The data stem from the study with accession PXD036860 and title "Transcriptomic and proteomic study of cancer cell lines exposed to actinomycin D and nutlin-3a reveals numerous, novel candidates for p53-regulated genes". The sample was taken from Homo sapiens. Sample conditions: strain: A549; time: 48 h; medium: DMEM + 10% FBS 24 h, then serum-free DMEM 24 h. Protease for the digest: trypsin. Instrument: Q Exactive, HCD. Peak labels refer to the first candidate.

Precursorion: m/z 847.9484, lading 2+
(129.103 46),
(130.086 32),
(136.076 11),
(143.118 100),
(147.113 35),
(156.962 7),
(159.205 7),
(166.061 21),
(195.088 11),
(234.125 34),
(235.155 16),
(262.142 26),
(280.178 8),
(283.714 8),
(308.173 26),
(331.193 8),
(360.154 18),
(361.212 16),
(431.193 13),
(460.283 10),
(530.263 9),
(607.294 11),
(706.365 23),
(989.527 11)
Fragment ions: 147.113 = y1; 262.142 = y2; 361.212 = y3; 460.283 = y4; 989.527 = y9; 308.173 = b2; 607.294 = b5; 706.365 = b6; 129.103 = y1-H2O; 130.086 = y1-NH3; 143.118 = a1; 280.178 = a2; 195.088 = int(HG); 360.154 = int(PFD); 431.193 = int(PFDA); 530.263 = int(PFDAV)
Interpretation: [Carbamidomethyl]-IHGQNVPFDAVVVDK [0.65] / IH[Carbamidomethyl]GQNVPFDAVVVDK [0.05]
The fragments leave the site open.